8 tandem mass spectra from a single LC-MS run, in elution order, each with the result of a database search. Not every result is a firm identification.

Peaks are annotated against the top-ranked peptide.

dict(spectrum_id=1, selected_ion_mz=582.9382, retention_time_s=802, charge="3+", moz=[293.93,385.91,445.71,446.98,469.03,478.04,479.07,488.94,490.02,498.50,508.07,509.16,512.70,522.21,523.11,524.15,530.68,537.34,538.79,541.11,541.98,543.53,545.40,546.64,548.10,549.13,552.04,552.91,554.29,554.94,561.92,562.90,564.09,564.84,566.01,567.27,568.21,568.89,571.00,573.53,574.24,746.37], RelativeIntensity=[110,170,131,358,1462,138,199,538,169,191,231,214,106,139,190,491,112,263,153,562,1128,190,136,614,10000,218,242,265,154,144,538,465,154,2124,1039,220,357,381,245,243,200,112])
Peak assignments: no assignments
Putative peptide: none found

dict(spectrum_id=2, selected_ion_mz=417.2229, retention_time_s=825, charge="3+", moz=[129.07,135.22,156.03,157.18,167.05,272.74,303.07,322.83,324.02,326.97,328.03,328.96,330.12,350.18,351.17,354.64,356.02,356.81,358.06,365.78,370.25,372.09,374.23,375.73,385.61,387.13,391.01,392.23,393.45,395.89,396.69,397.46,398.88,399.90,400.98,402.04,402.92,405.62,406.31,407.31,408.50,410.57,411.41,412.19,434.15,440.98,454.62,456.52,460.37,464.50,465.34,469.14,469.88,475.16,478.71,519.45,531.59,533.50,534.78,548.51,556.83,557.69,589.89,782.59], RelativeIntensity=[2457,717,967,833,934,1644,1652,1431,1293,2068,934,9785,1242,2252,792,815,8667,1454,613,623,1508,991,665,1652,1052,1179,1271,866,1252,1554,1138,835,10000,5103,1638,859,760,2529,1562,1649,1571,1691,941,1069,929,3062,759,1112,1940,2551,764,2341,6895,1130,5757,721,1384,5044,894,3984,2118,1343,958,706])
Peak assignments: y4^2+ at 272.74; y2 at 350.18; y10^3+ at 356.02; b4 at 370.25; y3 at 407.31; y8^2+ at 440.98; y9^2+ at 469.14; b11^2+ at 519.45; y10^2+ at 533.50; y11^2+ at 589.89
Putative peptide: ALKGPAPAHGHH[Carbamidomethyl]
Confidence: 35%
Lower-ranked matches: ALKGPAPAHGH[Carbamidomethyl]H (30%); ALKGPAPAH[Carbamidomethyl]GHH (5%)
Same sequence; the site is what is uncertain.

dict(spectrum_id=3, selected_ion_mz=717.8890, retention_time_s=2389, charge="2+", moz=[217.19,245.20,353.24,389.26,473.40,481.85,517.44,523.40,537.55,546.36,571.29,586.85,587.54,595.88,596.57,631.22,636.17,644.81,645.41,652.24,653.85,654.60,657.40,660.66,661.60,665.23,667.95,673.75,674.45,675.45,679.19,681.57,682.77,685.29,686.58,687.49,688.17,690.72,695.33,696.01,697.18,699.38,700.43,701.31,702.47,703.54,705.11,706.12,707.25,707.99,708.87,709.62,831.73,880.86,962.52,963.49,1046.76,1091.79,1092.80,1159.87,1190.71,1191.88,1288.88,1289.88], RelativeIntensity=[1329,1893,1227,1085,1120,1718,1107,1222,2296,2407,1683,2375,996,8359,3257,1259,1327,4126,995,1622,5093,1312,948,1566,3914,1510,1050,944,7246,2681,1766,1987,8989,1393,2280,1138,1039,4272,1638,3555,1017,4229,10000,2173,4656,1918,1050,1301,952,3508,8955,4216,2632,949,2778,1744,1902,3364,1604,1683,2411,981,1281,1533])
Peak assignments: a2 at 217.19; b2 at 245.20; y3 at 389.26; b4 at 473.40; y7^2+ at 481.85; y4 at 517.44; y8^2+ at 546.36; y9^2+ at 595.88; b10^2+ at 644.81; y10^2+ at 661.60; y5 at 702.47; y5 isotope at 703.54; precursor-18^2+ at 708.87; y6 at 831.73; y7 at 962.52; y7 isotope at 963.49; b8 at 1046.76; y8 at 1091.79; y8 isotope at 1092.80; b9 at 1159.87; y9 at 1190.71; y9 isotope at 1191.88; b10 at 1288.88
Putative peptide: LMVEMEK[Carbamidomethyl]KLEK
Confidence: 60%
Lower-ranked matches: LMVEMEKK[Carbamidomethyl]LEK (10%)
Same sequence; the site is what is uncertain.

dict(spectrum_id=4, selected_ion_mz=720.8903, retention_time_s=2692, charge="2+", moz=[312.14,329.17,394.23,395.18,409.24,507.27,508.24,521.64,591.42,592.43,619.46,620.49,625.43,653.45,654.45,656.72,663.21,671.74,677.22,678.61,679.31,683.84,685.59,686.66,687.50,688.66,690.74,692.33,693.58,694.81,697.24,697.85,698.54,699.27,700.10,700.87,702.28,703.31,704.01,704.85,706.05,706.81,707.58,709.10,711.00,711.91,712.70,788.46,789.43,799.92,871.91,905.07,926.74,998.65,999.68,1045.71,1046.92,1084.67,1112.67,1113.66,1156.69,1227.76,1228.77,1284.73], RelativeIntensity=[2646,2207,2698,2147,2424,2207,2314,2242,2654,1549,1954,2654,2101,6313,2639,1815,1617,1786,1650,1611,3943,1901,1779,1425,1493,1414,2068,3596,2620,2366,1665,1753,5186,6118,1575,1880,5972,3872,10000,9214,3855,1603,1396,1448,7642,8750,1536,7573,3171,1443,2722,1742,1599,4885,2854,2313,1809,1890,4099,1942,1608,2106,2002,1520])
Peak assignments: y3-17 at 312.14; y3 at 329.17; a6 at 625.43; b6 at 653.45; b6 isotope at 654.45; precursor-18^2+ at 711.91; y8 at 788.46; y8 isotope at 789.43; y10 at 998.65; y10 isotope at 999.68; b11 at 1112.67; b11 isotope at 1113.66; y12 at 1156.69; y13 at 1227.76; y13 isotope at 1228.77
Putative peptide: [Carbamidomethyl]-RASAPLPGFSAPGR
Confidence: 30%
Lower-ranked matches: none found

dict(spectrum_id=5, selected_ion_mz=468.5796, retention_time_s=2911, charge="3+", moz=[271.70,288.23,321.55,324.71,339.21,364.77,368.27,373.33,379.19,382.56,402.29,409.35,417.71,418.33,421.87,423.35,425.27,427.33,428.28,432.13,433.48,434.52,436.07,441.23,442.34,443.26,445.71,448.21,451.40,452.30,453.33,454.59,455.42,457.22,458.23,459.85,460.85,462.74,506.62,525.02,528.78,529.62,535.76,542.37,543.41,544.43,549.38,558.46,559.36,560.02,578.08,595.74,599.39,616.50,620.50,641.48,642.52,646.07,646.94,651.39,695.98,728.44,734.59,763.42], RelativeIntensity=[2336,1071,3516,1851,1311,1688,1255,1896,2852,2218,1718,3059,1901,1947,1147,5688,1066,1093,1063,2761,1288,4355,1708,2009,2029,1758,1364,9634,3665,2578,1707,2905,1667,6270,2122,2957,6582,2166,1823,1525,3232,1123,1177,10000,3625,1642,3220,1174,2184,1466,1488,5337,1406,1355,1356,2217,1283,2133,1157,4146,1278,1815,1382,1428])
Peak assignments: y5^2+ at 321.55; y6^2+ at 364.77; y3 at 379.19; b6^2+ at 382.56; y4 at 542.37; y4 isotope at 543.41; y9^2+ at 595.74; y5 at 641.48; y10^2+ at 646.07; y6 at 728.44; b6 at 763.42
Putative peptide: LTK[Carbamidomethyl]EFSVYMTK
Confidence: 40%
Lower-ranked matches: LTKE[Carbamidomethyl]FSVYMTK (15%)
Same sequence; the site is what is uncertain.

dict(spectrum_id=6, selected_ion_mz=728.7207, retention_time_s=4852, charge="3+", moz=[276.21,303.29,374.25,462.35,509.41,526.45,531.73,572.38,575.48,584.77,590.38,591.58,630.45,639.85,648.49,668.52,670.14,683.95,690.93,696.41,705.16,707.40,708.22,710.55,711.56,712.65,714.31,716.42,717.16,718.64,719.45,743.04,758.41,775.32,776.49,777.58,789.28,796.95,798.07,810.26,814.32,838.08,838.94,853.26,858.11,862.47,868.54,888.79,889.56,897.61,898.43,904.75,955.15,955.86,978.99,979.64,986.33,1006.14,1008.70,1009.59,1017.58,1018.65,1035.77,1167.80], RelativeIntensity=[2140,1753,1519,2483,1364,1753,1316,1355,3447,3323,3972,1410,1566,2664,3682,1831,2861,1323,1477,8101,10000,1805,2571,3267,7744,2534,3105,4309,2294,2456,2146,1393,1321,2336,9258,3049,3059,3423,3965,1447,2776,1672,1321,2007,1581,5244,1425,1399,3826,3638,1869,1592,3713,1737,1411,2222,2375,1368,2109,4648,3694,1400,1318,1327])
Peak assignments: y2 at 276.21; y3-17 at 374.25; y4 at 462.35; y8^2+ at 509.41; y5-18 at 572.38; b11^2+ at 584.77; y5 at 590.38; b12^2+ at 648.49; y18^3+ at 690.93; b13^2+ at 705.16; y6-18 at 758.41; y6 at 776.49; y6 isotope at 777.58; b14^2+ at 798.07; b15-18^2+ at 853.26; b16-18^2+ at 888.79; y7 at 889.56; b16^2+ at 897.61; b17^2+ at 955.15; y17^2+ at 978.99; y8 at 1017.58; y8 isotope at 1018.65; y18^2+ at 1035.77; b11 at 1167.80
Putative peptide: NLAGK[Carbamidomethyl]TPTDLVQLWQADTR
Confidence: 35%
Lower-ranked matches: NLAGKTPTD[Carbamidomethyl]LVQLWQADTR (15%); [Carbamidomethyl]-NLAGKTPTDLVQLWQADTR (5%)
Same sequence; the site is what is uncertain.

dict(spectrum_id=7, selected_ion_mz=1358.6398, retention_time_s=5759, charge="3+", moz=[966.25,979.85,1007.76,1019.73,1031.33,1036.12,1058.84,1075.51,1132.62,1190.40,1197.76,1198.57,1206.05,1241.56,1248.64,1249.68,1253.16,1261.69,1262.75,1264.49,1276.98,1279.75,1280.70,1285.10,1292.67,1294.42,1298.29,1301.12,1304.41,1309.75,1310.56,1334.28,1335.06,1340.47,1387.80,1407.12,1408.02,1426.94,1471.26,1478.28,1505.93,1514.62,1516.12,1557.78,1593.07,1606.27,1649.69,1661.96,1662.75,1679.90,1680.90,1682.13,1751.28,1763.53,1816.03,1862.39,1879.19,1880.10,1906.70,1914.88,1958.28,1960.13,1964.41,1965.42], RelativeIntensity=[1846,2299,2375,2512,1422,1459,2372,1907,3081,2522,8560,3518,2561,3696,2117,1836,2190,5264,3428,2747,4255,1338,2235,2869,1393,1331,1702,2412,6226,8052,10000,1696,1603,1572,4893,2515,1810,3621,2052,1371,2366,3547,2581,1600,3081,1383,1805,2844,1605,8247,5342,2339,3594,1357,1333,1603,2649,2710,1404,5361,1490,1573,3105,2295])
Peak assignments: b9 at 1019.73; b19^2+ at 1058.84; b10 at 1132.62; y24^2+ at 1241.56; b11 at 1261.69; b11 isotope at 1262.75; b23^2+ at 1279.75; y25^2+ at 1285.10; y27^2+ at 1407.12; b27^2+ at 1514.62; b28^2+ at 1557.78; b14 at 1593.07; b15 at 1679.90; b15 isotope at 1680.90; b33^2+ at 1751.28; b36^2+ at 1914.88; b37^2+ at 1964.41
Putative peptide: ADDTFEALRIEPFSSPPELPDVMKPQ[Deamidated]DSGGSANEQAVQ
Confidence: 40%
Lower-ranked matches: ADDTFEALRIEPFSSPPELPDVMKPQDSGGSAN[Deamidated]EQAVQ (30%)
Same sequence; the site is what is uncertain.

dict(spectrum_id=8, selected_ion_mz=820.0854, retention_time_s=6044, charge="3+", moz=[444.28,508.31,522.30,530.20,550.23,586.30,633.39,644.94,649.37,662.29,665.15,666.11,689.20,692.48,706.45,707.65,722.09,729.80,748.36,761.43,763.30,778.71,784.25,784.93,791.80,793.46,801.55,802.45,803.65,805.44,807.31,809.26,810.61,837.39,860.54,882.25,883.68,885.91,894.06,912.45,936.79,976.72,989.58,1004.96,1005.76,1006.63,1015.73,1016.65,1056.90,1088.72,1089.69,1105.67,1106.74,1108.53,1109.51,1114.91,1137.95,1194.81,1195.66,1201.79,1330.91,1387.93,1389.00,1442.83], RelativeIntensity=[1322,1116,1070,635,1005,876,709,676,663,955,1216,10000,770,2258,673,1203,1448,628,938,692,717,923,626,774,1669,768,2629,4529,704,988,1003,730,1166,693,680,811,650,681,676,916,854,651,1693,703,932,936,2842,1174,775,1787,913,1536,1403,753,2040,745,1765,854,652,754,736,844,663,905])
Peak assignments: no assignments
Putative peptide: none found

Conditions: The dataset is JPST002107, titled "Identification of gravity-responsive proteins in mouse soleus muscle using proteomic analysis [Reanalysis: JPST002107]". Species of origin: Mus musculus. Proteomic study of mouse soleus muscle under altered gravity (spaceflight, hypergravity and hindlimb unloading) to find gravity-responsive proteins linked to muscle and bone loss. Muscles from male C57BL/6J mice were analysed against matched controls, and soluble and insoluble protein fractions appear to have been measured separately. Protease used: trypsin. The spectra come from LTQ Orbitrap Elite, and fragmentation was by CID. Fragment masses are of low resolution, good to about 0.5 m/z.